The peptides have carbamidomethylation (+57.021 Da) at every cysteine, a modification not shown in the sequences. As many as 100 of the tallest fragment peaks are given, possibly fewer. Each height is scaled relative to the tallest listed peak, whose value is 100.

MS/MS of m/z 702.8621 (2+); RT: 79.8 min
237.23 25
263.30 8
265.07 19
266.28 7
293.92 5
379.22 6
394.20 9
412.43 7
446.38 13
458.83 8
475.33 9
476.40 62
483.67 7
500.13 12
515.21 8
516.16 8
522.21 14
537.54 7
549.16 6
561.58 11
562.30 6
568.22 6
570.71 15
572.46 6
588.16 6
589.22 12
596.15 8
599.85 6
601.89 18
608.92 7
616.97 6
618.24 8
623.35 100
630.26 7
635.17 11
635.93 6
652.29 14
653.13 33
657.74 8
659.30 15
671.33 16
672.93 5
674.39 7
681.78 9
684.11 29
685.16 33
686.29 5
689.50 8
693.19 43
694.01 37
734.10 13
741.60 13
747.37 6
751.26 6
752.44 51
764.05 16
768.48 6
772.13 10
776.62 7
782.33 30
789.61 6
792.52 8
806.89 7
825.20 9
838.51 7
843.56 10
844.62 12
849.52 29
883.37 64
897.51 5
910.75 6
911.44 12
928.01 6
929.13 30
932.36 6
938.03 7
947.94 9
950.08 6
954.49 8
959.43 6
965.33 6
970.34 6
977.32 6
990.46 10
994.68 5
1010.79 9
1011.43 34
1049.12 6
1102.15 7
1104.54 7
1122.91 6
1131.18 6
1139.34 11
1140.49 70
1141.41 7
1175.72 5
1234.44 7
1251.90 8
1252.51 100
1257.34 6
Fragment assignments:
379.22: y3
476.40: y4
623.35: y5
752.44: y6
883.37: y7
1011.43: y8
1140.49: y9
570.71: y9²⁺
652.29: y10²⁺
265.07: b2
394.20: b3
522.21: b4
653.13: b5
782.33: b6
929.13: b7
1139.34: b9
1252.51: b10
635.17: b5-H2O
911.44: b7-H2O
1234.44: b10-H2O
237.23: a2
1141.41: y9 13C
Best hit: TYEQMEFPLLK[+6.0201]
Probability correct: 99%
Theoretical neutral mass: 1403.7102 Da
Precursor error: -0.4 ppm
Share of listed intensity explained: 49%
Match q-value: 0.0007
From protein: Activity-dependent neuroprotector homeobox protein (Adnp, Q9Z103)
Protein positions: 717-727
Residues the ladder does not order: none

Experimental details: Taxon: Mus musculus. Sample details: strain: TtT/GF; material: cultured cells; silac mix: vehicle (light) and TGFβ (heavy); fraction: fraction 4. The peptides come from proteins digested with trypsin. The experiment used LTQ Orbitrap as its mass spectrometer. Expect fragment mass errors of up to 0.5 m/z.